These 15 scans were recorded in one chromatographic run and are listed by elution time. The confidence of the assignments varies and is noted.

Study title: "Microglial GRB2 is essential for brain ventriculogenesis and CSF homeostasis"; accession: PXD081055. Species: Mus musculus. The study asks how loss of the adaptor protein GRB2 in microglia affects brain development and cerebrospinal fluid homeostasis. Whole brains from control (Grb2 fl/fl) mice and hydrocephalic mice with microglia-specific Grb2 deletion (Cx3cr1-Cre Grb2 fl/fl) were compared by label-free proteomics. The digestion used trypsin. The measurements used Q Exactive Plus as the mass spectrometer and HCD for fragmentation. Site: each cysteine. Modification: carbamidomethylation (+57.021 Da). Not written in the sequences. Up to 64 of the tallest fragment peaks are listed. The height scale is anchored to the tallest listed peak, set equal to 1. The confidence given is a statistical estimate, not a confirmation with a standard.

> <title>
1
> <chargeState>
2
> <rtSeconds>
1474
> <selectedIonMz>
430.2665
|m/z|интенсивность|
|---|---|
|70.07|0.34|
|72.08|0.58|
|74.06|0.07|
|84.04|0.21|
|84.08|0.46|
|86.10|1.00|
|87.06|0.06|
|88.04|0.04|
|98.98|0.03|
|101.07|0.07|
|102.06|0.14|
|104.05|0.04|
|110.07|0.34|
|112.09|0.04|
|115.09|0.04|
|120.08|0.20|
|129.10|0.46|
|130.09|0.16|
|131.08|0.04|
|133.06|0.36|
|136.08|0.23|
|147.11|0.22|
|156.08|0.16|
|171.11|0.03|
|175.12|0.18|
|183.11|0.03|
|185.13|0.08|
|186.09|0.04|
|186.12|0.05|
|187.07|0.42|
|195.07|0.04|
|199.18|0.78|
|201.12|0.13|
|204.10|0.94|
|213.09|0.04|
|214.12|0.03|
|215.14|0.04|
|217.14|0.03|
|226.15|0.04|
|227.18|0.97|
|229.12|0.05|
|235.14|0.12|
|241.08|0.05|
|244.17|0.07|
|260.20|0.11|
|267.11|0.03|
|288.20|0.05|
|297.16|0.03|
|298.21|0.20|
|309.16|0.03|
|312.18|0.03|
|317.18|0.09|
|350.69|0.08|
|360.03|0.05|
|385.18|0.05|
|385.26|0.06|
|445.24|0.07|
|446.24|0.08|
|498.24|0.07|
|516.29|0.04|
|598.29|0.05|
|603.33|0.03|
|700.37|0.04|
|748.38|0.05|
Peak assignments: no ion series assigned
Peptide: unknown

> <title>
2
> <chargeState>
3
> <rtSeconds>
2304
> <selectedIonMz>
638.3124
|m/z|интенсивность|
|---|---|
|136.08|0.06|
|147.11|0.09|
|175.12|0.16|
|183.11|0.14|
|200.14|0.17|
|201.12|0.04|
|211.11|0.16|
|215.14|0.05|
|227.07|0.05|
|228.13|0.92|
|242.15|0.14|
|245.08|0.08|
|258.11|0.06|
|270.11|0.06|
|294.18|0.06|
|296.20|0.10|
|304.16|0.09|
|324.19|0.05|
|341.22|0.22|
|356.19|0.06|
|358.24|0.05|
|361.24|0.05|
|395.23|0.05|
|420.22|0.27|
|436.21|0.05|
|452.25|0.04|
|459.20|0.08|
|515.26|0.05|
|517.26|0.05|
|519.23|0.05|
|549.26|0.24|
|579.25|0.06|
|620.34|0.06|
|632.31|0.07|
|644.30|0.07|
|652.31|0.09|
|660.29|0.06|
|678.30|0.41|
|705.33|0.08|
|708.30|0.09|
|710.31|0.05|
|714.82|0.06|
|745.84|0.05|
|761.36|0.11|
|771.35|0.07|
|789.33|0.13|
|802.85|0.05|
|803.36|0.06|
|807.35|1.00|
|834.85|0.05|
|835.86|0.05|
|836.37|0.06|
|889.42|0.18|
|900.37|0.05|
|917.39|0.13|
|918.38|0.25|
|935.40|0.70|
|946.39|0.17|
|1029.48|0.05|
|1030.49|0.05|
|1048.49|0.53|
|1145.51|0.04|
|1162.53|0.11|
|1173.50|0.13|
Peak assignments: no ion series assigned
Peptide: no peptide assigned

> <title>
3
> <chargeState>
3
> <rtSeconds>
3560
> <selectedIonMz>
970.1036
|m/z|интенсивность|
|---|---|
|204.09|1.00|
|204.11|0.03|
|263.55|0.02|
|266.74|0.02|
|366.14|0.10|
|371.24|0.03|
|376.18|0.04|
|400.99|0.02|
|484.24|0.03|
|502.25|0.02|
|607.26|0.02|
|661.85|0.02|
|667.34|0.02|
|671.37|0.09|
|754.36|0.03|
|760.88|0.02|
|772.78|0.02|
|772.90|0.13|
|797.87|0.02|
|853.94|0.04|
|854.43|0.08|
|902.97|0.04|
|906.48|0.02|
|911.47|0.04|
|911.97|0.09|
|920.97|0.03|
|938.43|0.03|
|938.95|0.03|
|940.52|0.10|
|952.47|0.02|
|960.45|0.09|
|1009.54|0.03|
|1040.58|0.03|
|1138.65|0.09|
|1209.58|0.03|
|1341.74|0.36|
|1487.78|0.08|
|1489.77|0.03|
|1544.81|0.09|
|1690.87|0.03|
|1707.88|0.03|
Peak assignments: no ion series assigned
Peptide: not identified

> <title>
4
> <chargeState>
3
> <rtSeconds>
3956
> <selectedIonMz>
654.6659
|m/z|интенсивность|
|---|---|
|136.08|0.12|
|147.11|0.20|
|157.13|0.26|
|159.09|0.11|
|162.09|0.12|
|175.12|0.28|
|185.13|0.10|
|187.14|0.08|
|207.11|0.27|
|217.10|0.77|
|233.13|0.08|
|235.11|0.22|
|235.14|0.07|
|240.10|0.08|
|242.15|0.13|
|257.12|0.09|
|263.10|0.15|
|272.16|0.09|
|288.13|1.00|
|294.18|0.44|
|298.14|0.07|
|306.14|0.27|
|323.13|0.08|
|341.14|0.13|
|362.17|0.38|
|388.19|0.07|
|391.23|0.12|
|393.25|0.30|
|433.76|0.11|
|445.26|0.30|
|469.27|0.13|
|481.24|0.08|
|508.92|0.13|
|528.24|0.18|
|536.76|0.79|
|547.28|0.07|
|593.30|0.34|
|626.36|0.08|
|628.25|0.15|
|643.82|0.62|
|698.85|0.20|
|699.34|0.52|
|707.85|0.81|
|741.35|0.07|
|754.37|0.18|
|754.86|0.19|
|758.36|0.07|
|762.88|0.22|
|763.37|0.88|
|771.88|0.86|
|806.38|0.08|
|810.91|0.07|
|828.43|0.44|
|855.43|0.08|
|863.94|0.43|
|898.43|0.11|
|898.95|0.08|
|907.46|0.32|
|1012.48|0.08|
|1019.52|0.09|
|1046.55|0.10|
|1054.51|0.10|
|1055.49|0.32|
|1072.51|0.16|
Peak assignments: no ion series assigned
Peptide: unidentified

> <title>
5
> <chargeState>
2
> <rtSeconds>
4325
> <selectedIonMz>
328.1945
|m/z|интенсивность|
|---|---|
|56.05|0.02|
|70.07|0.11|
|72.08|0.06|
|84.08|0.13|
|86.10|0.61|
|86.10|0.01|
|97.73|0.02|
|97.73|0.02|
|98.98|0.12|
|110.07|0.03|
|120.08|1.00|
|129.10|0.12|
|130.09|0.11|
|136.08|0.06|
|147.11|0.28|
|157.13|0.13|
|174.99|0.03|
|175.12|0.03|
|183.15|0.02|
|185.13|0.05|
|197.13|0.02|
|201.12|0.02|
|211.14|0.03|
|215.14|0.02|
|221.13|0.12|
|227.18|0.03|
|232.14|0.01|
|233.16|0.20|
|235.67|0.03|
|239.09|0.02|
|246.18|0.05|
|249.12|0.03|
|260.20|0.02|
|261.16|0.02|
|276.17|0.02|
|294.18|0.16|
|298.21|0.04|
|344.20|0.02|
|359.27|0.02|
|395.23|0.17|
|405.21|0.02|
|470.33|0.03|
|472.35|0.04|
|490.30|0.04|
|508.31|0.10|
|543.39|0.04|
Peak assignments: no ion series assigned
Peptide: unassigned

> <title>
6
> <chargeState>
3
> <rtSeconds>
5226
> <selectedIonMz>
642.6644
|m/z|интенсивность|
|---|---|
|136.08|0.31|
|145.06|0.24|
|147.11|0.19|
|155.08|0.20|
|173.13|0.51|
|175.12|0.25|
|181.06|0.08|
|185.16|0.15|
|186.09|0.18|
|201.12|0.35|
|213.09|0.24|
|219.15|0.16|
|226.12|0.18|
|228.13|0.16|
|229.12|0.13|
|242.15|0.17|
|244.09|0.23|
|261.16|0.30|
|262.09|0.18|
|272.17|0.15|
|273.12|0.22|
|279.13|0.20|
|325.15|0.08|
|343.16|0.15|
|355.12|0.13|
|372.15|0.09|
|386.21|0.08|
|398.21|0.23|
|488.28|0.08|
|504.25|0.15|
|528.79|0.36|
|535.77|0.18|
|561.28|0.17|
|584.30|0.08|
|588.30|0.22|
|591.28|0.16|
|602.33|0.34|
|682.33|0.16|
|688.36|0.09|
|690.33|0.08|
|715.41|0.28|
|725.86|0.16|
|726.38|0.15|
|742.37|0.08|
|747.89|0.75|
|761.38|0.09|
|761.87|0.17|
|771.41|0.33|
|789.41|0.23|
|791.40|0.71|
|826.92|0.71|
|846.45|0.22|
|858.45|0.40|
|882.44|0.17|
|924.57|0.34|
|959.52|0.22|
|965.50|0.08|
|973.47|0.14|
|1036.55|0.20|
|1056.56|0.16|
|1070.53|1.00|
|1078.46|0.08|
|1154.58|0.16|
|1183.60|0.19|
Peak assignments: no ion series assigned
Peptide: no confident match

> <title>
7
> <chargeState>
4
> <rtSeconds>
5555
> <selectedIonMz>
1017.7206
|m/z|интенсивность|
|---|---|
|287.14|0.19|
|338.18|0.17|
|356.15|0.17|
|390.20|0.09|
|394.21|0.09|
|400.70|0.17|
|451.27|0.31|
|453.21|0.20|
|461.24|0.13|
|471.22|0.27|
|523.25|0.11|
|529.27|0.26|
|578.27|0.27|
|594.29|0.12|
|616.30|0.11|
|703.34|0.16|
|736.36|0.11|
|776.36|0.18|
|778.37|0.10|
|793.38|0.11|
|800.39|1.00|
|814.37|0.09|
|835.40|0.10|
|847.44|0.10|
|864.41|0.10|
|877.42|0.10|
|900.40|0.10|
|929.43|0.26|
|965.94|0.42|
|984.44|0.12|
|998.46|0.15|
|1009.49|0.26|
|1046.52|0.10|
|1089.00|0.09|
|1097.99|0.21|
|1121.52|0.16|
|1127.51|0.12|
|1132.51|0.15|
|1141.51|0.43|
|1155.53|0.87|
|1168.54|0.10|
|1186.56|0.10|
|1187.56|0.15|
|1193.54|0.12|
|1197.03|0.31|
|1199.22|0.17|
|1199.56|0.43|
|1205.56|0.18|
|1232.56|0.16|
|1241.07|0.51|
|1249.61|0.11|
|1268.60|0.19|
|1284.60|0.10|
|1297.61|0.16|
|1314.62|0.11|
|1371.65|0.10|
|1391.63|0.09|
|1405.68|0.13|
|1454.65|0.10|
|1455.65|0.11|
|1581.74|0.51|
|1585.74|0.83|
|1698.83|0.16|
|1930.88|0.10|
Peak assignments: no ion series assigned
Peptide: none found

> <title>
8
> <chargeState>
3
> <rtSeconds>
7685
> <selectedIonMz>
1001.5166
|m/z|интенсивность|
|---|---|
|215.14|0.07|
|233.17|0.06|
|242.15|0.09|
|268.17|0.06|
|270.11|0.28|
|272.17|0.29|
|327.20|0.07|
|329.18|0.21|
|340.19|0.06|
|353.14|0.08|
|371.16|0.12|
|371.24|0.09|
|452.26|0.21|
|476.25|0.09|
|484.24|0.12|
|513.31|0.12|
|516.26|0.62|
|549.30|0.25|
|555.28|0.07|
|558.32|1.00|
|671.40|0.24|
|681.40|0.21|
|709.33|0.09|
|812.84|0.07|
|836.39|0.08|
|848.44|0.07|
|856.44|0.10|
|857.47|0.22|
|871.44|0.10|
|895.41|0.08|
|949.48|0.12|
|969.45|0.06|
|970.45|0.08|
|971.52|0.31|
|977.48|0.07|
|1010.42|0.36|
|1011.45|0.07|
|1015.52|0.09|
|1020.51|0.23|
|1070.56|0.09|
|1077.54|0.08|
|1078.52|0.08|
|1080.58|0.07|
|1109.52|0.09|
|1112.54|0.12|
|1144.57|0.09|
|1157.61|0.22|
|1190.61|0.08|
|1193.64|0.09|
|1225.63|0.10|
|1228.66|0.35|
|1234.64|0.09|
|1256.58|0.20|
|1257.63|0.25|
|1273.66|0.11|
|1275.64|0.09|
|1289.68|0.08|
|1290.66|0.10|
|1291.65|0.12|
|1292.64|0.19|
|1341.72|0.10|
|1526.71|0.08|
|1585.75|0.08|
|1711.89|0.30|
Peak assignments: 242.15 = int LAG; 270.11 = int PGD; 327.20 = int LNV; 371.16 = int TPGD; 484.24 = int PGDTI; 836.39 = b8; 856.44 = y17^2; 857.47 = y8; 949.48 = b9; 971.52 = y9; 1020.51 = b10; 1077.54 = b11; 1157.61 = y11; 1190.61 = b12; 1228.66 = y12; 1273.66 = b13-18; 1291.65 = b13; 1711.89 = y17
Peptide: VHESSPAQLAGLTPGDTIASVNGLNVEGIR
Match confidence: very likely
Modifications: none
Bond coverage: 10 of 29
Residues whose order the peaks leave open: V1-Q8, P14-I18, S20-V21, G23-R30

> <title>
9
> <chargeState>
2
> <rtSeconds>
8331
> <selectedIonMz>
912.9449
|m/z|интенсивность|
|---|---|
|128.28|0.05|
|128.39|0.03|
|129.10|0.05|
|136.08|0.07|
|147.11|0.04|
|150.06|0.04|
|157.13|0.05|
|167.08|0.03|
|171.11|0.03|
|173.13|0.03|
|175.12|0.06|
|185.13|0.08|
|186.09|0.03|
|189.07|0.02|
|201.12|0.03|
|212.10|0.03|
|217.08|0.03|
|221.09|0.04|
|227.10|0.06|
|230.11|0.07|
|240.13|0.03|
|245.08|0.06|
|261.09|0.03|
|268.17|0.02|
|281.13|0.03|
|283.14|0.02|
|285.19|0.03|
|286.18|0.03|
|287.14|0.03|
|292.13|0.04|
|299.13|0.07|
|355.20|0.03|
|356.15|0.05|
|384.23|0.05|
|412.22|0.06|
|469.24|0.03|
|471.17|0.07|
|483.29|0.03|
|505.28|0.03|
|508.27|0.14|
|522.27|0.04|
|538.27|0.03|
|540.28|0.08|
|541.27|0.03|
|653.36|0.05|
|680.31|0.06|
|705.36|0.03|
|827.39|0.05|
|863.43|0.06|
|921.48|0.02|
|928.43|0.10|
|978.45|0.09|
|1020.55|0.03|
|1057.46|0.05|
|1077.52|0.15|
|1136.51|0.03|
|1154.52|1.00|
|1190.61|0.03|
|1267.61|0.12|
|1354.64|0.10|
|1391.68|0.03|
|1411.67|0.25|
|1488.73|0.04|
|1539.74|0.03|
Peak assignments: 129.10 = y1-18; 147.11 = y1; 189.07 = b2; 505.28 = y4; 705.36 = y6; 863.43 = y8; 978.45 = y9; 1077.52 = y10; 1190.61 = y11; 1391.68 = y13; 1488.73 = y14
Peptide: MGFPSNIVDSAAENMIK selected as M+1
Match confidence: very likely
Modifications: none
Bond coverage: 10 of 16
Residues whose order the peaks leave open: M1-G2, S5-N6, S10-A11, A12-E13, N14-I16

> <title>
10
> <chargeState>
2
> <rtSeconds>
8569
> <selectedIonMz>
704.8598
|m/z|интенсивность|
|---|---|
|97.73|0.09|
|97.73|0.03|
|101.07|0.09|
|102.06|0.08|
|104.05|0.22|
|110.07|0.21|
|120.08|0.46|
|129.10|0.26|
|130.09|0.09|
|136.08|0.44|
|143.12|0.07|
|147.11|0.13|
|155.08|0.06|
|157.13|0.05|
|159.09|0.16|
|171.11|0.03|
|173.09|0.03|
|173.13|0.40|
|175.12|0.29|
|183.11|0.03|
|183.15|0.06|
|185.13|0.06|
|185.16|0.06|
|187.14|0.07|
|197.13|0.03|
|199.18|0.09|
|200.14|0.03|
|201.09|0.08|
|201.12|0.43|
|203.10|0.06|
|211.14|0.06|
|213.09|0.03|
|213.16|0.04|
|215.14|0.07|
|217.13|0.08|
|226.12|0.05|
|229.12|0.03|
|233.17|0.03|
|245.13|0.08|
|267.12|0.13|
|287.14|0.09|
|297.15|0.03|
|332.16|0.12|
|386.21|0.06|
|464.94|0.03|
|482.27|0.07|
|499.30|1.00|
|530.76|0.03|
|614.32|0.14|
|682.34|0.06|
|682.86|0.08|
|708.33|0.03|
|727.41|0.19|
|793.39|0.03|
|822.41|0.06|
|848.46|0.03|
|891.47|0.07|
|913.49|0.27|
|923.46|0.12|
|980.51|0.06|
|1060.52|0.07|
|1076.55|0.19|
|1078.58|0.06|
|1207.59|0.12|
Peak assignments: no ion series assigned
Peptide: no confident match

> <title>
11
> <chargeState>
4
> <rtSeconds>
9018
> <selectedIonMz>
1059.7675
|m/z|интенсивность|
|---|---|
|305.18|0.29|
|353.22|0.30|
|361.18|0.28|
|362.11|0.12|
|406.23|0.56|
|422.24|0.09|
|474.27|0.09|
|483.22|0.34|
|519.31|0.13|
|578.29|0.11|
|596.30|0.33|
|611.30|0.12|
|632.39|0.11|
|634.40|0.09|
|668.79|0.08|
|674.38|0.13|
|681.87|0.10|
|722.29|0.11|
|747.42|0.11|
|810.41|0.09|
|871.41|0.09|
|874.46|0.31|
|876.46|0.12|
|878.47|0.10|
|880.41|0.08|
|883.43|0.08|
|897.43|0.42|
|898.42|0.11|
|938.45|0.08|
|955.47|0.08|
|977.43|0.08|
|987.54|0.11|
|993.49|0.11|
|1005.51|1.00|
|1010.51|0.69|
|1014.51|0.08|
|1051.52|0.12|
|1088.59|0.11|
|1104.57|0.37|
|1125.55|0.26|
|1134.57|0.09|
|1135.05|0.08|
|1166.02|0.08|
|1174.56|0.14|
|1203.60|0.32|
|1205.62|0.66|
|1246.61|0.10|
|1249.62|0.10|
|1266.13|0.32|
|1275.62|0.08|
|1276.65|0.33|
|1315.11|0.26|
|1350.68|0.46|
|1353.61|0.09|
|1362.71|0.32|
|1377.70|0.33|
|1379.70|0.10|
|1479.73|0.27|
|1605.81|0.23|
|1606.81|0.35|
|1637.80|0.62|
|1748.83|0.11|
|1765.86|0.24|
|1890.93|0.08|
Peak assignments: no ion series assigned
Peptide: unidentified

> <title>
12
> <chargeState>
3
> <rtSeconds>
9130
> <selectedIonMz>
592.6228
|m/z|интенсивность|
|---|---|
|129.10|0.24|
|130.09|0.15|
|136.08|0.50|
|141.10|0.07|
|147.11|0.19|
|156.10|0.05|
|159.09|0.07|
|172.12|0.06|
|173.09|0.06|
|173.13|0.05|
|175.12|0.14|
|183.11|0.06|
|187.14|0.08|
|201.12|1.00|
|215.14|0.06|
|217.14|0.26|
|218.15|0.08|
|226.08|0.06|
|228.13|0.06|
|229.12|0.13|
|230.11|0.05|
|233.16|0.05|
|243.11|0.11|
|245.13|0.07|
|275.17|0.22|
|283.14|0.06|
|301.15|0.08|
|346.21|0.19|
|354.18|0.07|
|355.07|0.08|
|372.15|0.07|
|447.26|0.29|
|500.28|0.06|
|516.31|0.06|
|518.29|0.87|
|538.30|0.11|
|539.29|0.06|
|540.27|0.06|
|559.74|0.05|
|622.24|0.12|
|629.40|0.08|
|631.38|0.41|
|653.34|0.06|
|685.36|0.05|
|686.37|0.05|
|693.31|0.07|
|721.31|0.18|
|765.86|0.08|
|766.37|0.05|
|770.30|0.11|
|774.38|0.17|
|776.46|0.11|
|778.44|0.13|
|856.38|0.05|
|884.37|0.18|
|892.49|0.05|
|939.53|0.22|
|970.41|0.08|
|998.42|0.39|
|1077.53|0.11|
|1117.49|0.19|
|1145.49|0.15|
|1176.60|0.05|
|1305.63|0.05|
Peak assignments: no ion series assigned
Peptide: none found

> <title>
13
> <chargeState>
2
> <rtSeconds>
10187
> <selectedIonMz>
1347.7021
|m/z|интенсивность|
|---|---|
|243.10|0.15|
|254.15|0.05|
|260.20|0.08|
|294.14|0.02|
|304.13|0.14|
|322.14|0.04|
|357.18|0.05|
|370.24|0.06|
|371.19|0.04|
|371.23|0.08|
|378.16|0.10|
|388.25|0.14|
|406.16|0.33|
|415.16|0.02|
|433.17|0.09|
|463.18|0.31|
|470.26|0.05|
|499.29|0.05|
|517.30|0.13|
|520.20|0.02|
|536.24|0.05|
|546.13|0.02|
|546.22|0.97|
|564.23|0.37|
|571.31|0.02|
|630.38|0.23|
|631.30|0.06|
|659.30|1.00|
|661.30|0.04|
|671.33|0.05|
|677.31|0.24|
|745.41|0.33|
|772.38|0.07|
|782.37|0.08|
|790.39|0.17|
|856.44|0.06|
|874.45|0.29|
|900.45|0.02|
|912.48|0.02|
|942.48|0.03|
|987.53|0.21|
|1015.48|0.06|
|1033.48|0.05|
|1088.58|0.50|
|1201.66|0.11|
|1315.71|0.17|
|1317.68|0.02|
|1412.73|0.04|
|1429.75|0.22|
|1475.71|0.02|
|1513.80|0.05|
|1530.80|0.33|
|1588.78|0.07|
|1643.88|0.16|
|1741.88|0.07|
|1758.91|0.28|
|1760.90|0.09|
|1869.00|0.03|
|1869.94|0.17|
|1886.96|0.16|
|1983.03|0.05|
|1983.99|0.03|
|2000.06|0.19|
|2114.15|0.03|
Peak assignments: no ion series assigned
Peptide: unidentified

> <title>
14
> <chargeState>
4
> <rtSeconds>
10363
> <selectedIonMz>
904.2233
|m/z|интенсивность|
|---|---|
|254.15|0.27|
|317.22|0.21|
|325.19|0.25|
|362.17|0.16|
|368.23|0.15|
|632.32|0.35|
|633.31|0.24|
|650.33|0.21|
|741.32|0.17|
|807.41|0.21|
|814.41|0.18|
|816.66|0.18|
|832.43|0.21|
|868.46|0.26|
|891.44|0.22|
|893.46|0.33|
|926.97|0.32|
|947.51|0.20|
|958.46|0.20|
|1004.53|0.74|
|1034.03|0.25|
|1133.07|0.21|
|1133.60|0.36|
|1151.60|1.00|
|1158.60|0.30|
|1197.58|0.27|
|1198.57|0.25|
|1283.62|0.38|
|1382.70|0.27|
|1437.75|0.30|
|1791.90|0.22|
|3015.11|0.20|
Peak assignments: no ion series assigned
Peptide: unassigned

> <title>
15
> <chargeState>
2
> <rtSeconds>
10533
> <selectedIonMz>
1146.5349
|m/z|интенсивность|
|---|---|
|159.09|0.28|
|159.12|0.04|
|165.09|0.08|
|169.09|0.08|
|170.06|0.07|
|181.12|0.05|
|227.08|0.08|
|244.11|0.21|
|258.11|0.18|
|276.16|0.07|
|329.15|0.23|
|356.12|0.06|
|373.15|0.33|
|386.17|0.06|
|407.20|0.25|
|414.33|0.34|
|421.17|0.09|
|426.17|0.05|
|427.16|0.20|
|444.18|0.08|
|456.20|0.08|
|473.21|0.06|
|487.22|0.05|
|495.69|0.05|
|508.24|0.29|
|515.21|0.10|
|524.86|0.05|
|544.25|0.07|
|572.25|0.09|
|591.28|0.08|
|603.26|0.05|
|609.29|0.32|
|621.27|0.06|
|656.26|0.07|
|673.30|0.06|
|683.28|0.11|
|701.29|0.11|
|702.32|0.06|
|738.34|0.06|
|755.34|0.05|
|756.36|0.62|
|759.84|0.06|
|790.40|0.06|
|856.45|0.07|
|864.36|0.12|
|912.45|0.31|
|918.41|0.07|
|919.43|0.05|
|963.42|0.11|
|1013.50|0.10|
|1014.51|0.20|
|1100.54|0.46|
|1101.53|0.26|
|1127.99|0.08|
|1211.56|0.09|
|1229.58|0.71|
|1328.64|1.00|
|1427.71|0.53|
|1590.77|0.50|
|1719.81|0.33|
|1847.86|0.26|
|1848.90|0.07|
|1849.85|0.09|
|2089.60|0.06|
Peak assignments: no ion series assigned
Peptide: no peptide assigned
Part of the spectrum fits: WGEAGAEYVVESTGVFTTMEK/2 at m/z 1146.03, with 244.11 = b2; 276.16 = y2; 373.15 = b3; 407.20 = y3; 508.24 = y4; 609.29 = y5; 701.29 = b7; 756.36 = y6; 864.36 = b8; 912.45 = y8; 963.42 = b9; 1013.50 = y9; 1229.58 = y11; 1328.64 = y12; 1427.71 = y13; 1590.77 = y14; 1719.81 = y15; 1847.86 = y17